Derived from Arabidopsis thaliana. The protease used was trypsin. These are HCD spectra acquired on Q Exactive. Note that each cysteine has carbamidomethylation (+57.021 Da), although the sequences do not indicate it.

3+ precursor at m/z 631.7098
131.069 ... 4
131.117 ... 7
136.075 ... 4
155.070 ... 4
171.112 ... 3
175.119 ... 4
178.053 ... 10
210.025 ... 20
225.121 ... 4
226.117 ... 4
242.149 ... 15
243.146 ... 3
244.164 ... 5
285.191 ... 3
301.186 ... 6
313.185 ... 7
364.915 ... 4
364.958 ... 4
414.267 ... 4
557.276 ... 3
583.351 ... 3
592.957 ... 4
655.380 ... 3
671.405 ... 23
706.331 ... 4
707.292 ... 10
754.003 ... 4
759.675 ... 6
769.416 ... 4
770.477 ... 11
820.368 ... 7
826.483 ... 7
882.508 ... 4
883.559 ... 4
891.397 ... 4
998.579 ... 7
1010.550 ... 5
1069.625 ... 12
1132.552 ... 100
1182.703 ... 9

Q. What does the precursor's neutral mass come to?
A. Using (m/z − 1.00728) × 3, the mass is 1892.108 Da.

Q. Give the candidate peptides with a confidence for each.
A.
#1 LQAGVNKLADLVGVTLGPK (prob. 0.99)

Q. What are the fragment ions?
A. {"b_2-NH3": 225.121, "b_2": 242.149, "y_2": 244.164, "a_3": 285.191, "y_3": 301.186, "b_3": 313.185, "y_4": 414.267, "y_12-NH3^2": 583.351, "y_7": 671.405, "y_8": 770.477, "y_17^2": 826.483, "y_9": 883.559, "y_10": 998.579, "b_10": 1010.550, "y_11": 1069.625, "y_12": 1182.703}

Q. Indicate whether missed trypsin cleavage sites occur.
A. Uncut after K7; total 1.